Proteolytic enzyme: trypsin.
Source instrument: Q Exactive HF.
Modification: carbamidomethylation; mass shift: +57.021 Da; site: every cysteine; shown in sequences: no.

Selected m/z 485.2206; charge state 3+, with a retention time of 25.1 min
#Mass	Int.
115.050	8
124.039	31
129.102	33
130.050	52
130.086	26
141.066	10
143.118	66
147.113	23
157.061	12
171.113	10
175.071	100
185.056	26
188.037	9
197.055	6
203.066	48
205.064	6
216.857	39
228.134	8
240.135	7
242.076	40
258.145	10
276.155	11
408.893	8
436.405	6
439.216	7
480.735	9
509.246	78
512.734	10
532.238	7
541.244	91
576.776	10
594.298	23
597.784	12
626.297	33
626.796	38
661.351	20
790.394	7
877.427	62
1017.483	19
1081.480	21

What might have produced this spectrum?
DSGIGM[+15.9949]SEEQKEK (prob. 99%)

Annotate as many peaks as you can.
y1-H2O 129.102, y1-NH3 130.086, int. GI-CO 143.118, y1 147.113, int. GI 171.113, a2 175.071, b2-H2O 185.056, b2 203.066, int. GM[+15.9949] 205.064, int. GIG 228.134, b3-H2O 242.076, y2-H2O 258.145, y2 276.155, y7^2 439.216, y8-CH4SO^2 480.735, y9-CH4SO^2 509.246, y8^2 512.734, y9-H2O^2 532.238, y9^2 541.244, y11-CH4SO^2 594.298, y10^2 597.784, y11^2 626.297, y11^2+i 626.796, y5 661.351, y6 790.394, y7 877.427, y9-CH4SO 1017.483, y9 1081.480

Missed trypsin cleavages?
1: after K11.

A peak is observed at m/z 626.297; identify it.
Identity of m/z 626.297: y11^2 - the last 11 residues (GIGMSEEQKEK), charge 2+.